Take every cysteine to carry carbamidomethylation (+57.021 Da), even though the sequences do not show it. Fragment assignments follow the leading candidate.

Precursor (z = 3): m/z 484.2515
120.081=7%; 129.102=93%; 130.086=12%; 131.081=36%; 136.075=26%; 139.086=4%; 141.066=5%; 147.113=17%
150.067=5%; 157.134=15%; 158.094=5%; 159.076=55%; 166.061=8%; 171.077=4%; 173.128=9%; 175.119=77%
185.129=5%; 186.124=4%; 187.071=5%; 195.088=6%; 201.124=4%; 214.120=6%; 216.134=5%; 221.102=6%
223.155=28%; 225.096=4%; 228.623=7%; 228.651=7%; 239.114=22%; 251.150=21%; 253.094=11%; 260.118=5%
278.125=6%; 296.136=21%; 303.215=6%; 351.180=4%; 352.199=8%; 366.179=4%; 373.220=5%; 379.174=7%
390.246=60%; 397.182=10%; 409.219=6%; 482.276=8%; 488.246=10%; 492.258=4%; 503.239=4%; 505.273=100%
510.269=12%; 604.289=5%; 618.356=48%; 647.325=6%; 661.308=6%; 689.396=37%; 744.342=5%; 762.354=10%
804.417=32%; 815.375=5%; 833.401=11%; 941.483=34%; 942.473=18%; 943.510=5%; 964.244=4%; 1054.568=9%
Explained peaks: {"y1 +R": 175.12, "y2 +K": 303.22, "y3 +S": 390.25, "y4 +D": 505.27, "y5 +I": 618.36, "y6 +A": 689.40, "y7 +D": 804.42, "y8 +H": 941.48, "y9 +I": 1054.57, "b2 +TG": 159.08, "b4 +TH": 397.18, "b5 +I": 510.27, "b6 +H": 647.33, "b7 +D": 762.35, "b8 +A": 833.40, "y1-NH3": 158.09, "y3-NH3": 373.22, "y4-NH3": 488.25, "b2-H2O": 141.07, "b4-H2O": 379.17, "b5-H2O": 492.26, "b7-H2O": 744.34, "b8-H2O": 815.38, "a2": 131.08, "a5": 482.28, "int AI-CO": 157.13, "int AI": 185.13, "int DA": 187.07, "int SK": 216.13, "int TH-H2O": 221.10, "int HI-CO": 223.16, "int TH": 239.11, "int HI": 251.15, "int HD": 253.09, "int GTH-H2O": 278.13, "int GTH": 296.14, "int THI": 352.20, "int IHD": 366.18, "int GTHI": 409.22, "int HIHD": 503.24}
Rank 1: TGTHIHDAIDSKR (95%)
Formula: C60H99N21O21
Theoretical neutral mass: 1449.7324 Da
Error: +0.2 ppm
Explained intensity: 74%
Order taken from the database: T1-G2, T3-H4

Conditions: Enzyme used for proteolysis: trypsin. Note that the data were acquired on Q Exactive HF with HCD fragmentation.